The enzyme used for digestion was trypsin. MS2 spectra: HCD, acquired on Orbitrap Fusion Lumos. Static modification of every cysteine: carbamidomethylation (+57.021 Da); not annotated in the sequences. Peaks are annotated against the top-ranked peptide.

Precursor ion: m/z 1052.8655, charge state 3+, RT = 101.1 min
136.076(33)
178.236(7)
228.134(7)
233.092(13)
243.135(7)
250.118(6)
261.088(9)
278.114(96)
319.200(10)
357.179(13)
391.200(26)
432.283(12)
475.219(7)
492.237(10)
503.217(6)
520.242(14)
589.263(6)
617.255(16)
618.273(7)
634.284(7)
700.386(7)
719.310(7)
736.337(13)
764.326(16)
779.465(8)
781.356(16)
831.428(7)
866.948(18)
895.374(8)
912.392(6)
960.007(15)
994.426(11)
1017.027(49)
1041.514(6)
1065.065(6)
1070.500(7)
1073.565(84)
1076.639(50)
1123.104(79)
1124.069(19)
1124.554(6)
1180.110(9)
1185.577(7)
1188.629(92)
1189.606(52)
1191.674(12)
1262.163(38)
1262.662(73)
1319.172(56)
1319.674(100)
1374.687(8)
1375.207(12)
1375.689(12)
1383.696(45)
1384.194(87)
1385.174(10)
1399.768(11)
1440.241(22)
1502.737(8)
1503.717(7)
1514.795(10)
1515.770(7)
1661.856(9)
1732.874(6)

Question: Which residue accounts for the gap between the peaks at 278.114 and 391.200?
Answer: The interval measures 113.086 and matches leucine or isoleucine (L/I), residue mass 113.084.

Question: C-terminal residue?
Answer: It is lysine (K).

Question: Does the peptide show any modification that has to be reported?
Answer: No.

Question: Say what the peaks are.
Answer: 319.200 = y3, 432.283 = y4, 779.465 = y7, 1076.639 = y10, 1191.674 = y11, 1399.768 = y13, 700.386 = y13²⁺, 1514.795 = y14, 1661.856 = y15, 831.428 = y15²⁺, 1732.874 = y16, 866.948 = y16²⁺, 960.007 = y18²⁺, 1017.027 = y19²⁺, 1073.565 = y20²⁺, 1123.104 = y21²⁺, 1188.629 = y22²⁺, 1262.163 = y23²⁺, 1319.172 = y24²⁺, 1383.696 = y25²⁺, 1440.241 = y26²⁺, 278.114 = b2, 391.200 = b3, 520.242 = b4, 634.284 = b5, 781.356 = b6, 912.392 = b7, 1124.554 = b9, 1065.065 = y20-NH3²⁺, 1180.110 = y22-NH3²⁺, 1374.687 = y25-H2O²⁺, 1375.207 = y25-NH3²⁺, 261.088 = b2-NH3, 503.217 = b4-NH3, 617.255 = b5-NH3, 764.326 = b6-NH3, 895.374 = b7-NH3, 994.426 = b8-NH3, 250.118 = a2, 228.134 = int. NL, 243.135 = int. LE, 357.179 = int. NLE, 136.076 = immonium Y, 1262.662 = y23²⁺ isotope, 1319.674 = y24²⁺ isotope, 1384.194 = y25²⁺ isotope

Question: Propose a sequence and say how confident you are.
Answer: YNLENFMVINSVAFDHADPSIFTVLTAK
Probability correct: 99%
Not ruled out: -

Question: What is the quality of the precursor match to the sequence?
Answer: Error in ppm: +3.5 (calculated m/z 1052.8619).